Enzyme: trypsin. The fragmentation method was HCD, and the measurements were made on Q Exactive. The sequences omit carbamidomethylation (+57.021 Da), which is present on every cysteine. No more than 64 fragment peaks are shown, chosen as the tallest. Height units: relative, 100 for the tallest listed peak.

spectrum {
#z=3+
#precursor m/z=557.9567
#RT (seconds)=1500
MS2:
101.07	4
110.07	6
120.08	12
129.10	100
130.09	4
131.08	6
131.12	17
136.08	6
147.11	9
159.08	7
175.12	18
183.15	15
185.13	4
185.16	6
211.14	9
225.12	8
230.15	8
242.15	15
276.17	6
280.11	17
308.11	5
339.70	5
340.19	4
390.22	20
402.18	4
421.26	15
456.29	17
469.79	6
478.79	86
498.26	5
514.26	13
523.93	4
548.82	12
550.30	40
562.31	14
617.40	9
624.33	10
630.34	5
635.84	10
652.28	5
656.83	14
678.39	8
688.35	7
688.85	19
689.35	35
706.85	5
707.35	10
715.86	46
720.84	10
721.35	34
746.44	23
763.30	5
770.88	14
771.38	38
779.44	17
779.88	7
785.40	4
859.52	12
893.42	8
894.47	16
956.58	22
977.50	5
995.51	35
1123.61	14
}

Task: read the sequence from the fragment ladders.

Neutral mass 1670.848 Da (precursor m/z 557.9567, 3+).

y series, read from the C-terminus, starting from water plus a proton (19.018):
y1 175.12: +156.10 = R
y3 421.26: +246.14 = a gap that could be F + V
y4 550.30: +129.04 = E
y5 678.39: +128.09 = K
y6 779.44: +101.05 = T
y7 894.47: +115.03 = D
y8 995.51: +101.04 = T
y9 1123.61: +128.10 = K
Beyond the last y ion, up to the whole peptide (MH+): 548.25 = unidentified residues

Take a proton (1.007) as the start and read the b series from the N-terminus:
b2 242.15: +241.14 = a gap that could be L/I + Q
b3 402.18: +160.03 = C(+57.02)
b(n) 893.42: +491.24 = unidentified residues

Given the precursor mass, the b ion at 402.18 and the y ion at 1123.61 break bonds that are 147.07 apart: F

Result: <241.14>CFKTDTKE<246.14>R, incomplete where a mass is shown.

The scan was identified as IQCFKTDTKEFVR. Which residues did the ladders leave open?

The gap of 241.14 is IQ, calculated 241.143.
The gap of 246.14 is FV, calculated 246.137.
The whole peptide comes to 1670.845 Da, against 1670.848 measured.

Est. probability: 99%
Interpreted peaks:
  175.12 y1+
  421.26 y3+
  550.30 y4+
  678.39 y5+
  339.70 y5++
  779.44 y6+
  390.22 y6++
  894.47 y7+
  995.51 y8+
  498.26 y8++
  1123.61 y9+
  562.31 y9++
  635.84 y10++
  715.86 y11++
  779.88 y12++
  242.15 b2+
  402.18 b3+
  893.42 b7+
  977.50 y8-H2O+
  706.85 y11-H2O++
  707.35 y11-NH3++
  770.88 y12-H2O++
  771.38 y12-NH3++
  225.12 b2-NH3+
  101.07 immonium Q
  120.08 immonium F